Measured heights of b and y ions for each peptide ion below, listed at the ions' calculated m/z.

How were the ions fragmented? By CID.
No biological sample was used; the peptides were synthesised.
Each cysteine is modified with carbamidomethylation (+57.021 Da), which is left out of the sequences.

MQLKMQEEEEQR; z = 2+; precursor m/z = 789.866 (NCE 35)
260.106	14	b2
303.178	10	y2
373.190	15	b3
432.220	9	y3
501.285	6	b4
539.727	2	y8++
561.263	16	y4
603.775	26	y9++
632.326	17	b5
660.317	49	y10++
690.305	21	y5
702.810	1	b11++
724.346	8	y11++
760.384	10	b6
819.348	22	y6
889.427	11	b7
947.406	39	y7
1018.470	7	b8
1078.447	100	y8
1147.512	6	b9
1206.542	27	y9
1276.555	7	b10
1319.626	20	y10
1404.613	4	b11

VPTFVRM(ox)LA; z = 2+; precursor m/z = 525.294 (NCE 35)
197.128	3	b2
203.139	1	y2
298.176	2	b3
350.174	3	y3
376.710	2	y6++
424.228	6	b7++
427.234	7	y7++
445.245	5	b4
475.760	100	y8++
480.770	20	b8++
506.276	12	y4
544.313	2	b5
605.344	22	y5
700.414	2	b6
752.412	15	y6
847.449	2	b7
853.460	21	y7
950.513	5	y8

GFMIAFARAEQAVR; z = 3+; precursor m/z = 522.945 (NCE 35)
175.119	1	y1
205.097	6	b2
336.138	16	b3
337.185	3	y6++
345.224	2	y3
415.236	11	y7++
447.736	11	b8++
449.222	18	b4
450.754	17	y8++
473.283	7	y4
483.255	3	b9++
547.776	3	b10++
559.807	66	y10++
602.326	3	y5
611.805	4	b11++
616.349	47	y11++
647.324	1	b12++
667.327	5	b6
673.363	10	y6
681.869	100	y12++
738.364	3	b7

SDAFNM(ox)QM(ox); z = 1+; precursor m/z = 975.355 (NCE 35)
294.112	11	y2
421.172	1	b4
441.147	47	y3
535.215	6	b5
555.190	93	y4
682.250	65	b6
702.259	62	y5
773.296	85	y6
810.309	100	b7
888.323	1	y7

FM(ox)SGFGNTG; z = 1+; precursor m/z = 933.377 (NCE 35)
382.143	3	b3
439.165	8	b4
495.220	9	y5
552.241	18	y6
586.233	39	b5
639.273	100	y7
643.254	23	b6
757.297	68	b7
786.309	29	y8
858.345	91	b8